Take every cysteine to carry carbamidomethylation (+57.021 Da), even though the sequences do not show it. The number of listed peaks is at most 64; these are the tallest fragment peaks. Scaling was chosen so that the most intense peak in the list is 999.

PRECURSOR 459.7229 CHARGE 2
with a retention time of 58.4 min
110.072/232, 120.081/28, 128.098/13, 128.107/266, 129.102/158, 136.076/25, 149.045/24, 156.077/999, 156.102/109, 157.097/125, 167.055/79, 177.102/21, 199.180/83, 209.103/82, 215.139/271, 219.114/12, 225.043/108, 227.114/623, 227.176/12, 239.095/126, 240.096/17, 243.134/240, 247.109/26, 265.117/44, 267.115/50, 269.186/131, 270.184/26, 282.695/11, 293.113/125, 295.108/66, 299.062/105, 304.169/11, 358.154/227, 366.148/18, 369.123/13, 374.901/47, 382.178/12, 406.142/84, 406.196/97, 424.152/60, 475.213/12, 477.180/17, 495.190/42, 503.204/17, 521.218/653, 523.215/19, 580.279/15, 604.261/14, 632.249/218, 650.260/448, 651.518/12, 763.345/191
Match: [Acetyl]-LLEYMAH
ID confidence: 99%
PTMs: acetylation on the N-terminus; Chemical formula: C42H63N9O12S; Mass error: -0.5 ppm; Explained intensity: 82%; Bond coverage: 6 of 6; Protein match: Bcl-2-like protein 15 (BCL2L15, Q5TBC7); Precursor neutral mass: 917.431 Da; Order taken from the database: none
Ion assignments:
110.072/232 Imm-H, 120.081/28 ?, 128.098/13 ?, 128.107/266 a1, 129.102/158 ?, 136.076/25 Imm-Y, 149.045/24 ?, 156.077/999 y1, 156.102/109 b1, 157.097/125 ?, 167.055/79 ?, 177.102/21 ?, 199.180/83 ?, 209.103/82 y2-H2O, 215.139/271 int(LE-CO), 219.114/12 ?, 225.043/108 ?, 227.114/623 y2, 227.176/12 ?, 239.095/126 ?, 240.096/17 ?, 243.134/240 int(LE), 247.109/26 ?, 265.117/44 int(EY-CO), 267.115/50 int(YM-CO), 269.186/131 b2, 270.184/26 ?, 282.695/11 ?, 293.113/125 int(EY), 295.108/66 int(YM), 299.062/105 ?, 304.169/11 ?, 358.154/227 y3, 366.148/18 int(YMA), 369.123/13 ?, 374.901/47 ?, 382.178/12 y6 2+, 406.142/84 int(EYM-H2O), 406.196/97 int(LEY), 424.152/60 int(EYM), 475.213/12 ?, 477.180/17 ?, 495.190/42 int(EYMA), 503.204/17 y4-H2O, 521.218/653 y4, 523.215/19 ?, 580.279/15 ?, 604.261/14 ?, 632.249/218 y5-H2O, 650.260/448 y5, 651.518/12 ?, 763.345/191 y6

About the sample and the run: The sample was taken from Homo sapiens. These are HCD spectra.